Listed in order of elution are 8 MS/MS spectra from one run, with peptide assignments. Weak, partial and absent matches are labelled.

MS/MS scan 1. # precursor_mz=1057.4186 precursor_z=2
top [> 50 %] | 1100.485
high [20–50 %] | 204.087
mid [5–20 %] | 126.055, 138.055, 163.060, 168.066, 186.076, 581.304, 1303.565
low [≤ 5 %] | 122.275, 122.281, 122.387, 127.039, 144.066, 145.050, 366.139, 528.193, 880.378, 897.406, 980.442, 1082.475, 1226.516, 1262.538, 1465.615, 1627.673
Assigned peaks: none made
Best candidate: none found

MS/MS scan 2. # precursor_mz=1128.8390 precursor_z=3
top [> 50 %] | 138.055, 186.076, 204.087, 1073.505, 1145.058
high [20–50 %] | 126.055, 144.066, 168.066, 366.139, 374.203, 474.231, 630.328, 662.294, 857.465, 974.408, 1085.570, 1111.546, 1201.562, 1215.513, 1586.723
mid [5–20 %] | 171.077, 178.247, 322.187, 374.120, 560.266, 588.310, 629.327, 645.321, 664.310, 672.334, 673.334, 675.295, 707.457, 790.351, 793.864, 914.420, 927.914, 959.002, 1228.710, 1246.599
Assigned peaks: none made
Best candidate: unknown

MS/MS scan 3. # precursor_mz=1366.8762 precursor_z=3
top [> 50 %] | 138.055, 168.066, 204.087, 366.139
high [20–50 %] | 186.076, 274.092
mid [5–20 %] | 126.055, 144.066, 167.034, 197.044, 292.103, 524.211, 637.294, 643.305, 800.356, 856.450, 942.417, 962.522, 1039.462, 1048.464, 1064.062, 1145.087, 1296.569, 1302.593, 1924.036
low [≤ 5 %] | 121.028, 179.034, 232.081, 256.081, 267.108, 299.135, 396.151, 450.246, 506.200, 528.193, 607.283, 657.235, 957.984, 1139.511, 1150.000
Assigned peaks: HexNAc fragment oxonium (138.06), HexNAc fragment oxonium (144.07), HexNAc-2H2O oxonium (168.07), HexNAc-H2O oxonium (186.08), HexNAc oxonium (204.09), b2 (267.11), NeuAc-H2O oxonium (274.09), NeuAc oxonium (292.10), HexHexNAc oxonium (366.14), b3 (396.15), y3 (450.25), b5-H2O (506.20), b5 (524.21), Hex2HexNAc oxonium (528.19), b6 (637.29), HexHexNAcNeuAc oxonium (657.24), b7 (800.36), Y1 2+ (1048.46), Y2 2+ (1150.00)
Best candidate: EHEGAIYPDN(+2204.77)TTDFQR picked at isotope +1 (0.90)
PTMs: an N-glycan of composition HexNAc4Hex5NeuAc2 on N10; Theoretical neutral mass: 4096.6061 Da; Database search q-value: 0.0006; Protein match: Ceruloplasmin (CP, P00450); Order taken from the database: E1-H2, G4-A5, P8-D13, F14-R16

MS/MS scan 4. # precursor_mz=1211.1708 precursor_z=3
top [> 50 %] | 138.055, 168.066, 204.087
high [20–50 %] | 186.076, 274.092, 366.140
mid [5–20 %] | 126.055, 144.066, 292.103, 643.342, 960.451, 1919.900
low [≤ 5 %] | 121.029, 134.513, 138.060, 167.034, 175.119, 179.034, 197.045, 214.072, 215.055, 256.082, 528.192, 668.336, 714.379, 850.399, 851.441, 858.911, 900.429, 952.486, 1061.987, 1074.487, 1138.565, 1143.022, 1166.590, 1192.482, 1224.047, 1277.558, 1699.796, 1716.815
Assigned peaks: HexNAc fragment oxonium (138.06), HexNAc fragment oxonium (144.07), HexNAc-2H2O oxonium (168.07), HexNAc-H2O oxonium (186.08), HexNAc oxonium (204.09), NeuAc-H2O oxonium (274.09), NeuAc oxonium (292.10), HexHexNAc oxonium (366.14), Hex2HexNAc oxonium (528.19), y6 (643.34), y7 (714.38), y8 (851.44), Y0 2+ (858.91), y9 (952.49), Y1 2+ (960.45), Y2 2+ (1061.99), b9 (1074.49), y10 (1138.57), Y3 2+ (1143.02), Y4 2+ (1224.05), Y0 (1716.82), Y1 (1919.90)
Best candidate: SFMVN(+1913.68)WTHAPGNVEK picked at isotope +1 (0.90)
PTMs: an N-glycan of composition HexNAc4Hex5NeuAc1 on N5; Theoretical neutral mass: 3629.4860 Da; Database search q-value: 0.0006; Protein match: Collagen alpha-1(XIV) chain (COL14A1, Q05707); Order taken from the database: S1-N5, P10-K15

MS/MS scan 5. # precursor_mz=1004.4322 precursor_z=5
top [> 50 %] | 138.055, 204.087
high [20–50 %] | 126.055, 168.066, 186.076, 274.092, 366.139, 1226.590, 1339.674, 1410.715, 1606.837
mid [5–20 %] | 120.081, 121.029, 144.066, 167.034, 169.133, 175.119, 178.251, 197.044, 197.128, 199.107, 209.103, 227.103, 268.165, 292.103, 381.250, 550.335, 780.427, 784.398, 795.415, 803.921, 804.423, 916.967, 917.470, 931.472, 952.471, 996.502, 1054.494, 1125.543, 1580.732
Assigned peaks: none made
Best candidate: no reliable match

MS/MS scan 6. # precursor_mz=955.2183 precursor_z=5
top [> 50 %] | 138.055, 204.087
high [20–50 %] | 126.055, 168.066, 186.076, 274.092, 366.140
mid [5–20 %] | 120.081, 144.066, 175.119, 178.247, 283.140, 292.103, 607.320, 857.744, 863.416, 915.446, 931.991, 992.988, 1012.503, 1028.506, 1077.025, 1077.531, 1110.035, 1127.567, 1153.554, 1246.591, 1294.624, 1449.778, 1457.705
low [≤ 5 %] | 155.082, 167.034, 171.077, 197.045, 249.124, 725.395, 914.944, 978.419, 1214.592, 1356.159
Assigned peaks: none made
Best candidate: no confident match

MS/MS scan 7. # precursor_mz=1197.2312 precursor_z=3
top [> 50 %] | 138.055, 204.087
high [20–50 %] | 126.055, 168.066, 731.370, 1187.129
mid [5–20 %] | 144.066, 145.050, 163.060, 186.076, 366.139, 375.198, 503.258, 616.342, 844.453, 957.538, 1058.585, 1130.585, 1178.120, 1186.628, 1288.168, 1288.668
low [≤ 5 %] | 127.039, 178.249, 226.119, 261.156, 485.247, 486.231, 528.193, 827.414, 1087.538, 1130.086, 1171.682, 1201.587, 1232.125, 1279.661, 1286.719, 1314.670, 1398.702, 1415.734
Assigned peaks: HexNAc fragment oxonium (138.06), HexNAc fragment oxonium (144.07), HexNAc-2H2O oxonium (168.07), HexNAc-H2O oxonium (186.08), HexNAc oxonium (204.09), internal-PQ (226.12), y2 (261.16), HexHexNAc oxonium (366.14), y3 (375.20), y4-H2O (485.25), y4-NH3 (486.23), y4 (503.26), Hex2HexNAc oxonium (528.19), y5 (616.34), b7 (731.37), y7 (844.45), y8 (957.54), y9 (1058.59), b10 (1087.54), y20 2+ (1130.09), y20 2+ iso1 (1130.59), Y0 2+ (1186.63), Y0 2+ iso1 (1187.13), b11 (1201.59), Y1 2+ (1288.17), Y1 2+ iso1 (1288.67), b12 (1314.67), b13-NH3 (1398.70)
Best candidate: IPQGTFSNLEN(+1216.42)LTLLDLQNNK picked at isotope +1 (0.90)
PTMs: an N-glycan of composition HexNAc2Hex5 on N11; Theoretical neutral mass: 3587.6612 Da; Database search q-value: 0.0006; Protein match: Keratocan (KERA, O60938); Order taken from the database: P2-S7, N8-E10, L15-D16, N20-K21

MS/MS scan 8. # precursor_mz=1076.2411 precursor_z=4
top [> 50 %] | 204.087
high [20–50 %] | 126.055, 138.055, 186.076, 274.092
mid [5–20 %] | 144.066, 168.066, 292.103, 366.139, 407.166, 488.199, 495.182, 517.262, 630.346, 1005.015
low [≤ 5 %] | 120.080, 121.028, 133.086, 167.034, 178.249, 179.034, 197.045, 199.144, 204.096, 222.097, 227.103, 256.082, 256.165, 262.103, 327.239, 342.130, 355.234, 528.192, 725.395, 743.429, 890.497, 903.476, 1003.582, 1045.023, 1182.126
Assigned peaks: none made
Best candidate: none found

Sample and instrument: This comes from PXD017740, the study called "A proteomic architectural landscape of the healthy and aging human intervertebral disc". Species of origin: Homo sapiens. Spatial proteomics of human lumbar intervertebral discs from a young and an aged cadaver, sampling 11 locations (outer and inner annulus fibrosus, nucleus pulposus and transition zone) across three disc levels to build a reference proteome and describe age-related changes. Sample details: material: intervertebral disc; extract: 4M guanidine hydrochloride extract, tryptic peptides; fraction: high pH reversed-phase fraction 2. For digestion, trypsin was used. Precursors were fragmented using HCD; instrument: Orbitrap Fusion Lumos.